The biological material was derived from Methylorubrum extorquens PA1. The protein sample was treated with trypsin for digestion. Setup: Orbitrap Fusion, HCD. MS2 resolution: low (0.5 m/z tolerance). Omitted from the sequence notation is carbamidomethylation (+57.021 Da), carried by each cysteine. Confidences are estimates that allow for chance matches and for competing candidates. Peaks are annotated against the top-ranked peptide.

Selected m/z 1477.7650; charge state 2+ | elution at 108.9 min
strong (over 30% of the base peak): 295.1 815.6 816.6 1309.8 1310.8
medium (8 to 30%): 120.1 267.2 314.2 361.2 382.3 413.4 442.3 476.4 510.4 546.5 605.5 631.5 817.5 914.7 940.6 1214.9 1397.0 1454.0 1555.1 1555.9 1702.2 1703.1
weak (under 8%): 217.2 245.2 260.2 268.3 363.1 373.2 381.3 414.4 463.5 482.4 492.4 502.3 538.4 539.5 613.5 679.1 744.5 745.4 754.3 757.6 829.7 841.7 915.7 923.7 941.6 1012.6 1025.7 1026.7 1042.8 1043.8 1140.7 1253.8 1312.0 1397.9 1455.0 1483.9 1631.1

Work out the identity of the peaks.
260.2 -> y2+ +IK; 361.2 -> y3+ +T; 476.4 -> y4+ +D; 605.5 -> y5+ +E; 815.6 -> y7+ +PL; 914.7 -> y8+ +V; 1042.8 -> y9+ +Q; 1309.8 -> y12+ +PGI; 1397.0 -> y13+ +S; 1454.0 -> y14+ +G; 1555.1 -> y15+ +T; 1702.2 -> y16+ +F; 295.1 -> b2+ +FF; 382.3 -> b3+ +S; 510.4 -> b4+ +Q; 841.7 -> b7+ +PFS; 940.6 -> b8+ +V; 1140.7 -> b10+ +AE; 1253.8 -> b11+ +I; 1025.7 -> y9-NH3+; 492.4 -> b4-H2O+; 923.7 -> b8-NH3+; 1483.9 -> b13-H2O+; 267.2 -> a2+; 482.4 -> a4+; 816.6 -> y7+ M+1; 915.7 -> y8+ M+1; 941.6 -> b8+ M+1; 1026.7 -> y9-NH3+ M+1; 1310.8 -> y12+ M+1; 1397.9 -> y13+ M+1; 1455.0 -> y14+ M+1; 1555.9 -> y15+ M+1; 1703.1 -> y16+ M+1

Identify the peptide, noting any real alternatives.
FFSQPFSVAEIFTGSPGIQVPLEDTIK
How sure: 0.99
Could also be: -

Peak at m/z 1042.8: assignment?
The ion y9+ accounts for m/z 1042.8: the last 9 residues (QVPLEDTIK), charge 1+.

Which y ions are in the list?
y2, y3, y4, y5, y7, y8, y9, y12, y13, y14, y15 and y16.

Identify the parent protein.
ATP synthase subunit beta (atpD, A0A1S1P256), residues 422 to 448.

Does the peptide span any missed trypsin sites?
No missed sites.